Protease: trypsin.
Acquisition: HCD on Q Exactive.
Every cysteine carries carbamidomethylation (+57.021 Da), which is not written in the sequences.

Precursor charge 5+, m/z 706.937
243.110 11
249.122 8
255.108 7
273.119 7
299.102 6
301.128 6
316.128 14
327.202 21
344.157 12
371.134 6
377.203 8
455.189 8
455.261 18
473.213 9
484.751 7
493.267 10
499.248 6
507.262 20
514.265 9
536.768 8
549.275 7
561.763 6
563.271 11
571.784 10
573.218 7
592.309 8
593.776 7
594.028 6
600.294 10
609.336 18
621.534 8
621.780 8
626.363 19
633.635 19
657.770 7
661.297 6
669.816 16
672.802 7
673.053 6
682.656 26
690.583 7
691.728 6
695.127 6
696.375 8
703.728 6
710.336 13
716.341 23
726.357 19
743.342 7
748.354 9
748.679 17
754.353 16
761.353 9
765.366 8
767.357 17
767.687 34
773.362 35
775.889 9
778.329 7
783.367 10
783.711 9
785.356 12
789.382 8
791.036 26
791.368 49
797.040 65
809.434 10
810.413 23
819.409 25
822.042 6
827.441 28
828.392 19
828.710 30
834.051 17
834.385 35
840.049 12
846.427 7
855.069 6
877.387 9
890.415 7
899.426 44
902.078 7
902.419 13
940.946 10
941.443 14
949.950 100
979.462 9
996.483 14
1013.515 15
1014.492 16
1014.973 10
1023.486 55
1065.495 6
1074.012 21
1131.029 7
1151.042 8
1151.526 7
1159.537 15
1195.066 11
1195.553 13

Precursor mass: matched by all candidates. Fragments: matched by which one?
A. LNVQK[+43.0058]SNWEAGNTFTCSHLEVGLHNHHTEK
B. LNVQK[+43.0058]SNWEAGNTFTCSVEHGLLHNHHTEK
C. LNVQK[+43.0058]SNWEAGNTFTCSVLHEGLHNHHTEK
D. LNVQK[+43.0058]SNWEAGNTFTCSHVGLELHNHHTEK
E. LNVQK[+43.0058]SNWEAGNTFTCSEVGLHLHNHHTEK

Result: C, LNVQK[+43.0058]SNWEAGNTFTCSVLHEGLHNHHTEK. Looking at matched b and y ions, we get 29 for A, 29 for B, 31 for C, 28 for D and 28 for E.

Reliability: 0.90
Peaks accounted for: 377.203: y3, 514.265: y4, 765.366: y6, 902.419: y7, 536.768: y9^2, 669.816: y11^2, 726.357: y12^2, 775.889: y13^2, 819.409: y14^2, 899.426: y15^2, 949.950: y16^2, 633.635: y16^3, 1023.486: y17^2, 682.656: y17^3, 1074.012: y18^2, 716.341: y18^3, 1131.029: y19^2, 754.353: y19^3, 1159.537: y20^2, 773.362: y20^3, 1195.066: y21^2, 797.040: y21^3, 840.049: y22^3, 902.078: y23^3, 327.202: b3, 455.261: b4, 626.363: b5, 827.441: b7, 1013.515: b8, 507.262: b8^2, 571.784: b9^2, 249.122: y4-17^2, 499.248: y8-18^2, 661.297: y11-17^2, 890.415: y15-18^2, 940.946: y16-18^2, 941.443: y16-17^2, 1014.492: y17-18^2, 1014.973: y17-17^2, 1065.495: y18-17^2, 1151.042: y20-17^2, 609.336: b5-17, 696.375: b6-17, 809.434: b7-18, 810.413: b7-17, 996.483: b8-17, 563.271: b9-17^2, 243.110: int. AGN, 255.108: int. GNT-18, 273.119: int. GNT, 301.128: int. NW, 316.128: int. WE, 344.157: int. AGNT